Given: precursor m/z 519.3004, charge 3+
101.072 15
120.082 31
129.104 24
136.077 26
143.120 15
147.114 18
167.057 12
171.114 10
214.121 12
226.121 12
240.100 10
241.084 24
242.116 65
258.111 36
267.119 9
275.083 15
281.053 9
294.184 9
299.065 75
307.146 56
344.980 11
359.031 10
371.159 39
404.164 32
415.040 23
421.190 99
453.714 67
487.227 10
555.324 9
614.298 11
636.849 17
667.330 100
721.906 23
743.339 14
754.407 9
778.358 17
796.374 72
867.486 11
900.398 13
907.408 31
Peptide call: IGLYSYDKDLLKK (prob. 0.90)
Theoretical neutral mass: 1554.8657 Da
Matched intensity: 13%
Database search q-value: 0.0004
Precursor neutral mass: 1554.879 Da
Stretches of unproven order: S5-K12
Fragment annotation:
  129.104 y(1)-H2O
  136.077 Y immonium
  143.120 a(2)
  147.114 y(1)
  171.114 b(2)
  555.324 y(9)^2
  636.849 y(10)^2
  721.906 y(12)^2

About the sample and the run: Enzyme used for proteolysis: trypsin. Recorded with HCD fragmentation (instrument: Orbitrap Fusion Lumos).